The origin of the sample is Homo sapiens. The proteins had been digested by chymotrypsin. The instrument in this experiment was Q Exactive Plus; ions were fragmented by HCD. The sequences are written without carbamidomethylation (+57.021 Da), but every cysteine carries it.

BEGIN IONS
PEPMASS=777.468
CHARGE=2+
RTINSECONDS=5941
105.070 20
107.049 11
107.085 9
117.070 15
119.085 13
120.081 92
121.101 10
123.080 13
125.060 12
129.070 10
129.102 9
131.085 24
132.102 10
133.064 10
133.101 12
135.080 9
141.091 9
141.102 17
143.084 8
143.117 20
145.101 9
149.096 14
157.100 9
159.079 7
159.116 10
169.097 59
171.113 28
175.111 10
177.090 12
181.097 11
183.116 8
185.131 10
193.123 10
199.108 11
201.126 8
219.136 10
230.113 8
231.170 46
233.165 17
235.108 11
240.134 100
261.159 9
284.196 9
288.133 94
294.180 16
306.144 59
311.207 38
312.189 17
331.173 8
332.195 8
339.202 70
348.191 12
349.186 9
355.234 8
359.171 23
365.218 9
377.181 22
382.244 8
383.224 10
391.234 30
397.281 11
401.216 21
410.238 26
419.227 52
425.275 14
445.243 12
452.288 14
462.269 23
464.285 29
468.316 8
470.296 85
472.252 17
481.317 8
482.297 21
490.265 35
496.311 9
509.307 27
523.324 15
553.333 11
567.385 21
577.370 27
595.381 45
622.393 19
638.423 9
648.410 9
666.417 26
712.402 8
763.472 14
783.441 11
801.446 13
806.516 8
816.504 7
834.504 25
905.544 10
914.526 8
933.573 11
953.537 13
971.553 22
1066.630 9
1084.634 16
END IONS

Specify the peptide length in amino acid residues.
It contains 16 residues.

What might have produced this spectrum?
ASFIAPTILGLPAAVL, probability 0.99

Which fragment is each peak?
y1 +L 132.102
y2 +V 231.170
y5 +PAA 470.296
b3 +ASF 306.144
b4 +I 419.227
b5 +A 490.265
b8 +PTI 801.446
b9 +L 914.526
b10 +G 971.553
b11 +L 1084.634
y3-18 284.196
y4-18 355.234
b3-18 288.133
b4-18 401.216
b5-18 472.252
b8-18 783.441
b10-18 953.537
b11-18 1066.630
a4 391.234
a5 462.269
internal PAA 240.134
internal PTI-18 294.180
internal PTI 312.189
internal FIA 332.195
internal GLPA 339.202
internal SFI 348.191
internal ILGL 397.281
internal PTIL 425.275
internal PTILG 482.297
internal PTILGL 595.381
imm F 120.081